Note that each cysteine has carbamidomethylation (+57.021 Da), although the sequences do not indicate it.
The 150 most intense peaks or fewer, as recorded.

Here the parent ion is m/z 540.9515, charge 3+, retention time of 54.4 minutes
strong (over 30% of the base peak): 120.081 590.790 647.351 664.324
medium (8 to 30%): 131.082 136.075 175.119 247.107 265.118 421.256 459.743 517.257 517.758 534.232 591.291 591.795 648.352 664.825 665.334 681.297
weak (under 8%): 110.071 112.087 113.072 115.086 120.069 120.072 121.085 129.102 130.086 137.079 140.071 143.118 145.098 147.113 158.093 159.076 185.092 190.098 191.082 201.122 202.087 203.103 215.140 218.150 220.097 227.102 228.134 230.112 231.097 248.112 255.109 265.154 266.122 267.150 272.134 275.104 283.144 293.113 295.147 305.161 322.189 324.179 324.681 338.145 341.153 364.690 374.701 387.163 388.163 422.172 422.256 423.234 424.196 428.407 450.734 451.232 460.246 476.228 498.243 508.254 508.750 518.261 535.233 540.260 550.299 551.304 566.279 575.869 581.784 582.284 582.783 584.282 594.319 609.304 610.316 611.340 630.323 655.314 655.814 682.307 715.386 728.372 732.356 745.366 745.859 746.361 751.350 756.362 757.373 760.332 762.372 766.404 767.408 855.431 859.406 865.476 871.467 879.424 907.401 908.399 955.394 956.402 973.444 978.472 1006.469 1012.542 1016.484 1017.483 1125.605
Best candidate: SAAEHLFVTATQFAK
Estimated confidence: near certain, 99%
Alternatives: none found
Modifications: none
Molecular formula: C74H113N19O22
Monoisotopic mass: 1619.8308 Da
Precursor mass error: +1.2 ppm
Explained intensity: 30%
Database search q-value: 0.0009
Source protein: Rho guanine nucleotide exchange factor 12 (Arhgef12, Q8R4H2)
Location: 1203-1217
Organism: Mus musculus
Observed mass: 1619.833 Da
Peak identities: 147.113 y1, 218.150 y2, 594.319 y5, 766.404 y7, 865.476 y8, 1012.542 y9, 159.076 b2, 230.112 b3, 609.304 b6, 756.362 b7, 855.431 b8, 129.102 y1-18, 130.086 y1-17, 201.122 y2-17, 647.351 y6-18, 324.179 y6-18^2+, 374.701 y7-18^2+, 131.082 a2, 728.372 a7, 338.145 int. AEH, 451.232 int. AEHL, 110.071 H immonium, 120.081 F immonium, 121.085 F immonium isotope, 324.681 y6-18^2+ isotope, 648.352 y6-18 isotope, 767.408 y7 isotope

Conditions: The study covers Homo sapiens and Mus musculus. Experimental condition: strain: C57BL/6; material: cerebellum; genotype: wild type; extract: whole tissue lysate (8 M urea); method: Orbitrap Exploris 480. Peptides were generated by digestion with trypsin. The spectra were recorded with HCD fragmentation.